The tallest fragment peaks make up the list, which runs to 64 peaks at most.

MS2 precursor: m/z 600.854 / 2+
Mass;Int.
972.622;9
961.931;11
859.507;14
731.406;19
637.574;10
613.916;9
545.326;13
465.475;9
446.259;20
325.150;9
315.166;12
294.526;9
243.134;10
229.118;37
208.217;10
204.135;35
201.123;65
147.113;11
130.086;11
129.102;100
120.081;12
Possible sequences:
1) DLLKWVLEGK [0.99]
Calculated monoisotopic mass: 1199.6914 Da | Intensity explained: 80% | Bond coverage: 7 of 9 | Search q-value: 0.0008 | Protein match: Prostaglandin reductase 1 (PTGR1, Q14914) | Location: 286-295 | Organism: Homo sapiens | Stretches of unproven order: D1-L2, L7-E8
Fragment matches: 129.102 y1-18, 201.123 a2, 229.118 b2, 204.135 y2, 446.259 y4, 731.406 y6, 859.507 y7, 545.326 y5, 315.166 y3-18, 147.113 y1, 130.086 y1-17, 243.134 int LE

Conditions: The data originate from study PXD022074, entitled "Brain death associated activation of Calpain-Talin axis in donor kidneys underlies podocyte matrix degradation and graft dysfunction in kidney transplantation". The sample comes from Homo sapiens. Recorded for this sample: run type: fraction series; material: kidney cortex biopsy, pooled; fraction: gel slice 16. Proteins were proteolysed with trypsin. Spectra from Q Exactive HF.